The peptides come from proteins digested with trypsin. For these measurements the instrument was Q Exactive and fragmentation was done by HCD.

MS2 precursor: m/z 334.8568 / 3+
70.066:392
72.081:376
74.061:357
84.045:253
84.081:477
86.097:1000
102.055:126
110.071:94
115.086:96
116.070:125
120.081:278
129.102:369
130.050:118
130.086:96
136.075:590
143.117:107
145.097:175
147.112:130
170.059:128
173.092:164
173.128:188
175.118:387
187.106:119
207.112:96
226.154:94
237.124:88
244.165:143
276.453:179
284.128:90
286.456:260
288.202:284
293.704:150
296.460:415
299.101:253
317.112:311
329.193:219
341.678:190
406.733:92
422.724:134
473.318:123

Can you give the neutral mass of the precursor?
The expression (m/z − 1.00728) × 3 evaluates to 1001.549 Da.

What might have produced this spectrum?
TAEDIK[+57.0215]IR
Match confidence: 0.90

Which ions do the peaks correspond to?
| m/z | ion |
|---|---|
| 86.097 | imm L/I |
| 175.118 | y1 |
| 74.061 | a1 |
| 288.202 | y2 |
| 84.045 | imm E-H2O |
| 145.097 | a2 |
| 173.092 | b2 |
| 293.704 | y4^2 |
| 102.055 | imm E |
| 473.318 | y3 |
| 406.733 | y6-H2O^2 |

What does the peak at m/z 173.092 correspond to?
mz=173.092; ion=b2; description=the first 2 residues (TA), charge 1+